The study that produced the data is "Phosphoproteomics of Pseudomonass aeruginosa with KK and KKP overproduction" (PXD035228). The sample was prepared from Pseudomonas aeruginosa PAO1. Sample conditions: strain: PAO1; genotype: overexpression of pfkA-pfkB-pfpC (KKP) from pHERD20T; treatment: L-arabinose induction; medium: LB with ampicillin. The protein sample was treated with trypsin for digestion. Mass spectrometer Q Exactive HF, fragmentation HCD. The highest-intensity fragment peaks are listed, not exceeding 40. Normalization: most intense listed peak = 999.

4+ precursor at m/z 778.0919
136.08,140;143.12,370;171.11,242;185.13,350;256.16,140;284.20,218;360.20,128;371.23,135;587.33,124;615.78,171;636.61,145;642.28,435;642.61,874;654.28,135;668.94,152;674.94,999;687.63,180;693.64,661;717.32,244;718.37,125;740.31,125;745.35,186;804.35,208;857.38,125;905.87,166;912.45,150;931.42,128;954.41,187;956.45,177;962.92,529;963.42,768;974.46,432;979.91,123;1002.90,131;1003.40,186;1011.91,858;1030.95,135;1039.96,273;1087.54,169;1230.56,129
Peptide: GLISGSGMDVGLPDGQM(ox)GNS(ph)EVGHMNLGAGR (90%)
Modified residues: oxidation on M17 and phosphorylation on S20 | Monoisotopic mass: 3108.3464 Da | Mass error: -2.5 ppm | Cleavages seen: 11 of 30 | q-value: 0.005 | Protein: 2,3-bisphosphoglycerate-independent phosphoglycerate mutase (gpmI, Q9HU53) | Position in protein: 45-75 | Taxon: Pseudomonas aeruginosa | Precursor neutral mass: 3108.338 Da | Residues whose order the peaks leave open: G1-L2, G5-G11, P13-D14, G15-N19, S20-V22, G23-H24, N26-L27, G28-R31
Annotated peaks:
143.12 → a_2
171.11 → b_2
284.20 → b_3
360.20 → y_4
371.23 → b_4
587.33 → y_6
654.28 → y_12++
674.94 → y_19+++
718.37 → y_7
905.87 → y_17++
912.45 → y_9
956.45 → b_11-H2O
962.92 → y_19-H3PO4++
963.42 → y_19-H3PO4++ iso1
974.46 → b_11
979.91 → y_19-CH4SO++
1002.90 → y_19-H2O++
1003.40 → y_19-NH3++
1011.91 → y_19++
1087.54 → b_12